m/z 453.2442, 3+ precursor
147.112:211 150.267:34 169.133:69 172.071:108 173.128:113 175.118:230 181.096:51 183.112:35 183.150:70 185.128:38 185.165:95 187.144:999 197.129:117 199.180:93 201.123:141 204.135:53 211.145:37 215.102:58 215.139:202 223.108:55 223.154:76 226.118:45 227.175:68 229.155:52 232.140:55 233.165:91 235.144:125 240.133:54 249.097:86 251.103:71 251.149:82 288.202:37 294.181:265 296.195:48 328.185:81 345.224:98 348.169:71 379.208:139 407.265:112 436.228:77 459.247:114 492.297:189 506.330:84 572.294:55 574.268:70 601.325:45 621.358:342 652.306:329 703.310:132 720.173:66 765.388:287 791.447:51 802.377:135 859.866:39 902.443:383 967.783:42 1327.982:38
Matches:
1. TILQHLSEAW[Trp->Kynurenin]R	0.90
Modifications: oxidation to kynurenine on W10; Monoisotopic mass: 1356.7150 Da; Error: -3.1 ppm; Explained intensity: 42%; Order not fixed by the main ion series: T1-I2, L3-Q4, S7-E8, A9-W10
Peaks accounted for: 175.12: y1 | 187.14: a2 | 197.13: b2-H2O | 215.14: b2 | 348.17: y2-NH3 | 379.21: int LQH | 436.23: y3 | 572.29: y9++ | 652.31: y5 | 765.39: y6 | 902.44: y7

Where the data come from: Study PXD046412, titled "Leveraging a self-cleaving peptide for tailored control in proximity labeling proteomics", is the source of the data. Sampled organism(s): Homo sapiens. Sample details: material: cells; extract: streptavidin pull-down of biotinylated proteins. Digestion was done with trypsin. Data were collected on Q Exactive HF. Processing: isotope clusters collapsed and converted to charge 1; other peaks left as measured.